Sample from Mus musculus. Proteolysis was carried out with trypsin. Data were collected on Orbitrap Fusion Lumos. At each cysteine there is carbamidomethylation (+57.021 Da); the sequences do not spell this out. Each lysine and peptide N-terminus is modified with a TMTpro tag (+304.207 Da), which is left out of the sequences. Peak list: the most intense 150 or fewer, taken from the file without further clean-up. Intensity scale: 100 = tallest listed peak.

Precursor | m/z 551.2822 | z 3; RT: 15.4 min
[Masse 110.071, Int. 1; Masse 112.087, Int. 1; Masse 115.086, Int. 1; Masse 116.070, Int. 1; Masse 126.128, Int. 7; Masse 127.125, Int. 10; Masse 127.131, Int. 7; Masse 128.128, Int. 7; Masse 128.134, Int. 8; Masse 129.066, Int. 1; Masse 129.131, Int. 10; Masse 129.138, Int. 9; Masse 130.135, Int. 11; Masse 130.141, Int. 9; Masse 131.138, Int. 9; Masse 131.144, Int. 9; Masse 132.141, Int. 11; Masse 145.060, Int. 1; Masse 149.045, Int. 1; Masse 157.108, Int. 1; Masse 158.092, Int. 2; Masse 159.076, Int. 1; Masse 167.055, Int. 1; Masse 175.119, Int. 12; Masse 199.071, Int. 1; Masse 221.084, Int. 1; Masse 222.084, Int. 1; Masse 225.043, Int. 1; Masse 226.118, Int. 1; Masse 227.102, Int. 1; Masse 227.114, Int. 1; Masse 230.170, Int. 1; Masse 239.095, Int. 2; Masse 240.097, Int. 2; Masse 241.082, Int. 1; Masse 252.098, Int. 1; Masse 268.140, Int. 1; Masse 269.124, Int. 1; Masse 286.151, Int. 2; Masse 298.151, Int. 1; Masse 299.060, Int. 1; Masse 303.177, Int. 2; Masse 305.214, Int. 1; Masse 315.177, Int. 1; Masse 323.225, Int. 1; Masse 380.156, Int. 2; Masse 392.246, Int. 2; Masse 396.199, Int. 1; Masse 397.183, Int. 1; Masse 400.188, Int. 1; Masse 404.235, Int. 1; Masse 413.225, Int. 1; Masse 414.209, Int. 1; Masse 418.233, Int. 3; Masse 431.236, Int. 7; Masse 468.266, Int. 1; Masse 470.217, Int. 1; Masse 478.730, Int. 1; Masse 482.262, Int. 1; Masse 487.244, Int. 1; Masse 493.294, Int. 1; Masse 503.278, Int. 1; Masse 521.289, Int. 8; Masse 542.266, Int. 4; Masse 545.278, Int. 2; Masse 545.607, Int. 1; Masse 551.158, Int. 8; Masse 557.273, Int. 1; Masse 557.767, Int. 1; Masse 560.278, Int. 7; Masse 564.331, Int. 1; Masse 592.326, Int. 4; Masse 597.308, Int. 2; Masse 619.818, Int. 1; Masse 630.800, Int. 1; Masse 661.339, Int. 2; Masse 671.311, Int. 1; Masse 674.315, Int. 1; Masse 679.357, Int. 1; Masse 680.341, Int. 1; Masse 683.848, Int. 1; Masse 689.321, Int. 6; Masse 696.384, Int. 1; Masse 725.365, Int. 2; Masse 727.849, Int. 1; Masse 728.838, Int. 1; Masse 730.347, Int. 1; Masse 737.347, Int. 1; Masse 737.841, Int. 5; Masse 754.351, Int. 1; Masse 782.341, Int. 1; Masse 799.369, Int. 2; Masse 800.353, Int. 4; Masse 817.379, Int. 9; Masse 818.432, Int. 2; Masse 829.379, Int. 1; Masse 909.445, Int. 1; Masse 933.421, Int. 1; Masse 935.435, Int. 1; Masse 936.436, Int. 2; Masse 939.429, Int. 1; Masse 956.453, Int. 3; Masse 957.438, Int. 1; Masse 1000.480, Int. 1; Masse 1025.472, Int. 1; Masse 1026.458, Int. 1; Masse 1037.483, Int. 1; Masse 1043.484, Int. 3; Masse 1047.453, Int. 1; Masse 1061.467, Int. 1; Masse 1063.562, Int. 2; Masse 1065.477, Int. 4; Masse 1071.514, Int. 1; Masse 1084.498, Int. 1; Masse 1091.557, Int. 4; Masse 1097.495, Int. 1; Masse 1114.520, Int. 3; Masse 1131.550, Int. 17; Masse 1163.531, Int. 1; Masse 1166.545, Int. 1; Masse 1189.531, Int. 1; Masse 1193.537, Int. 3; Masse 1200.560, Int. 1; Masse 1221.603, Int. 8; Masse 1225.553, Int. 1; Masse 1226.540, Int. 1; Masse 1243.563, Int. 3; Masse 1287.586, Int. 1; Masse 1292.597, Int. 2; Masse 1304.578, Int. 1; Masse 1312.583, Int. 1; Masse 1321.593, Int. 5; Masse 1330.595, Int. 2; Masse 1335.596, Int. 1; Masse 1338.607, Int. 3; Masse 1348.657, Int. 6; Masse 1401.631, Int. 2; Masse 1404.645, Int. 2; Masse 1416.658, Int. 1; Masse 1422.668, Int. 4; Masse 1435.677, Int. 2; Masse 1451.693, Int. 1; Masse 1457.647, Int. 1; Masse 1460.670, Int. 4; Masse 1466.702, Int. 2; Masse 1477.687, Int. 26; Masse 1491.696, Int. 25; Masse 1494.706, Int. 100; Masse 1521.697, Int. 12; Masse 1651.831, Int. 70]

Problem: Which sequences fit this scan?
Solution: SEASRQEEQQR
P(correct): 0.99
Runners-up: none found

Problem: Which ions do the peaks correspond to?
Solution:
imm R-NH3 112.087
tag reporter 126.128
tag reporter 127.125
tag reporter 127.131
tag reporter 128.128
tag reporter 128.134
tag reporter 129.131
tag reporter 129.138
tag reporter 130.135
tag reporter 130.141
tag reporter 131.138
tag reporter 131.144
tag reporter 132.141
y1-H2O 157.108
y1-NH3 158.092
y1 175.119
y2-NH3 286.151
y2 303.177
tag ion 305.214
internal-ASR 315.177
b1 392.246
y6-H2O 2+ 400.188
y3-H2O 413.225
y3-NH3 414.209
b5 2+ 418.233
y3 431.236
y7-NH3 2+ 478.730
b6 2+ 482.262
y7 2+ 487.244
a2 493.294
b2-H2O 503.278
b2 521.289
y4-H2O 542.266
parent-H2O 3+ 545.278
parent-H2O 3+ iso1 545.607
y9-H2O 2+ 557.273
y9-NH3 2+ 557.767
y4 560.278
a3 564.331
b3 592.326
y10 2+ 630.800
y5-H2O 671.311
b4 679.357
y5 689.321
y6-H2O 799.369
y6-NH3 800.353
y6 817.379
b5-NH3 818.432
y7-NH3 956.453
y8-NH3 1043.484
y9-NH3 1114.520
y9 1131.550
b8 1221.603
y10-NH3 1243.563
parent 1651.831

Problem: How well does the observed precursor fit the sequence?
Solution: Against the calculated m/z of 551.2821, the error is +0.1 ppm.